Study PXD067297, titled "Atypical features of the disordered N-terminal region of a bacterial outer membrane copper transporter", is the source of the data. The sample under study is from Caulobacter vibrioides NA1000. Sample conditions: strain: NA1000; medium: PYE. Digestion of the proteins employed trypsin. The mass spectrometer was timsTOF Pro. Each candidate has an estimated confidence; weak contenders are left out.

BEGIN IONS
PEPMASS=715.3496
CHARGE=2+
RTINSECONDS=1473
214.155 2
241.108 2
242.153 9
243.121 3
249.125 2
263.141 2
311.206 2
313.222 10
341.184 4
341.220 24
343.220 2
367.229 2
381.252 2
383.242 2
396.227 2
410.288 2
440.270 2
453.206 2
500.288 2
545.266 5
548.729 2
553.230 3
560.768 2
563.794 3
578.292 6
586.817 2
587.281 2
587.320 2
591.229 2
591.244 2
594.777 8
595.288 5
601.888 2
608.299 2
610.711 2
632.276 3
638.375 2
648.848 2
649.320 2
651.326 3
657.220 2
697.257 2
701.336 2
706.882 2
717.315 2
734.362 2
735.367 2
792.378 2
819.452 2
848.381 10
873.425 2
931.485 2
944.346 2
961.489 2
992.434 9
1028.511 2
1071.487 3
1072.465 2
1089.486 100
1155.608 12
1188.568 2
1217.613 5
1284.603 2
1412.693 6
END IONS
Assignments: 848.381 y7; 992.434 y9; 1089.486 y10; 1188.568 y11; 594.777 y11^2; 242.153 b3; 341.220 b4; 1071.487 y10-H2O; 1072.465 y10-NH3; 214.155 a3; 313.222 a4; 341.184 internal VPGS
Candidate: AAVVPGSPC[+57.0215]TN[+0.9840]LDK
ID confidence: low
Also possible: n/a
Precursor neutral mass: 1428.685 Da